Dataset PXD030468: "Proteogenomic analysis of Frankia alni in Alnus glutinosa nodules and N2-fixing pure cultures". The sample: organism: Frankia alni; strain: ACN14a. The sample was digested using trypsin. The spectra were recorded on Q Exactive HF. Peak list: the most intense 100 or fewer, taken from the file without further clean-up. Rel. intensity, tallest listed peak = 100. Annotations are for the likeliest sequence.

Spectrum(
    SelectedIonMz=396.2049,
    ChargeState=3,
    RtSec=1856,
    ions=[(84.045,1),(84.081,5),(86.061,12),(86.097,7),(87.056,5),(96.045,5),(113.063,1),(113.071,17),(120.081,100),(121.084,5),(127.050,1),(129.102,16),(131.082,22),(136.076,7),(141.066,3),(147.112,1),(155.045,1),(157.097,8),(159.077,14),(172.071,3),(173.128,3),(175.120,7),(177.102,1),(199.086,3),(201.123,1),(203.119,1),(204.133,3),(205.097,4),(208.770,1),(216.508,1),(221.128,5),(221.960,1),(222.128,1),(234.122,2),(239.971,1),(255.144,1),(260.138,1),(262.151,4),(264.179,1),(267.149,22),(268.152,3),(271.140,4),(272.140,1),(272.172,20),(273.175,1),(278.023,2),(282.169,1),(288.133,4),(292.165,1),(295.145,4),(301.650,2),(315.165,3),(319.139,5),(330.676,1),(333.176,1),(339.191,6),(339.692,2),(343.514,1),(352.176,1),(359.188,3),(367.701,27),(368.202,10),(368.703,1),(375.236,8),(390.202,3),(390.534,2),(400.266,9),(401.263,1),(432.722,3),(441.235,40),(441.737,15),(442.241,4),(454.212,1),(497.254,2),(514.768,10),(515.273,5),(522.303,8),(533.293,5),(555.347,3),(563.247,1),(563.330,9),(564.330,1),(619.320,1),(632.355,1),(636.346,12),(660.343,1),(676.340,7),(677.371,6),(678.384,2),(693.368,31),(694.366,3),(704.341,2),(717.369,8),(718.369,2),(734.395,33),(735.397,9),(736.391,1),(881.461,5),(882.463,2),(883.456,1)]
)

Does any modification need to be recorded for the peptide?
Nope.

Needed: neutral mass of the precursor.
In daltons, 1185.593, from (m/z − 1.00728) × 3.

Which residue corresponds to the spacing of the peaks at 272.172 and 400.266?
Peak-to-peak difference 128.094; matches lysine (K), residue mass 128.095.

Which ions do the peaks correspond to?
84.081 imm(K-NH3); 87.056 imm(N); 120.081 imm(F); 121.084 imm(F) isotope; 131.082 a2; 136.076 imm(Y); 141.066 b2-H2O; 159.077 b2; 172.071 internal GN; 175.120 y1; 177.102 internal FG-CO; 205.097 internal FG; 255.144 y2-NH3; 267.149 internal FF-CO; 268.152 internal FF-CO isotope; 272.172 y2; 273.175 y2 isotope; 282.169 y4++; 288.133 b3-H2O; 292.165 internal YK; 295.145 internal FF; 319.139 internal FGN; 330.676 y5-NH3++; 339.191 y5++; 339.692 y5++ isotope; 343.514 y8+++; 359.188 y6-NH3++; 367.701 y6++; 368.202 y6++ isotope; 368.703 y6++ 2nd isotope; 390.202 precursor-H2O+++; 390.534 precursor-H2O+++ isotope; 400.266 y3; 432.722 y7-NH3++; 441.235 y7++; 441.737 y7++ isotope; 442.241 y7++ 2nd isotope; 514.768 y8++; 515.273 y8++ isotope; 563.330 y4; 564.330 y4 isotope; 660.343 y5-NH3; 677.371 y5; 717.369 y6-NH3; 718.369 y6-NH3 isotope; 734.395 y6; 735.397 y6 isotope; 881.461 y7; 882.463 y7 isotope

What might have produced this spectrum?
{"GTFFGNYKPR": "very high"}